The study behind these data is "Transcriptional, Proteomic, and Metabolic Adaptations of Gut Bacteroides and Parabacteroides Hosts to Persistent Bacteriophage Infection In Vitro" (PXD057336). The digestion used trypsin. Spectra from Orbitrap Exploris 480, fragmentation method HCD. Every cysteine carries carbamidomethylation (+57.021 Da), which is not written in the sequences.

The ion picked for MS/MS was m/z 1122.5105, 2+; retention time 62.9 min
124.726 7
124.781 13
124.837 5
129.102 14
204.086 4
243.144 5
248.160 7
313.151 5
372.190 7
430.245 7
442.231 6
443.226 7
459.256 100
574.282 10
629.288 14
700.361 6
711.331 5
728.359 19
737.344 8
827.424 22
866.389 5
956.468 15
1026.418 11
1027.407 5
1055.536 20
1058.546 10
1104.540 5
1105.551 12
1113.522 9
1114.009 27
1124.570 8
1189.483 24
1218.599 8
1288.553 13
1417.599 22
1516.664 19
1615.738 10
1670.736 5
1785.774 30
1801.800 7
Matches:
1. KNEAGEVVEVYCEYDPNTK: 99%
Modified residues: only the fixed ones | Calculated monoisotopic mass: 2243.0052 Da | Mass error: +0.5 ppm | Matched intensity: 79% | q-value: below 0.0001 | Observed mass: 2243.006 Da
Peak assignments:
mz,ion
129.102,y1-H2O
243.144,b2
248.160,y2
313.151,internal-PNT
372.190,b3
442.231,y4-NH3
443.226,b4
459.256,y4
574.282,y5
629.288,b6
700.361,a7
711.331,b7-NH3
728.359,b7
737.344,y6
827.424,b8
866.389,y7
956.468,b9
1026.418,y8
1055.536,b10
1189.483,y9
1218.599,b11
1288.553,y10
1417.599,y11
1516.664,y12
1615.738,y13
1670.736,b14
1785.774,b15
1801.800,y15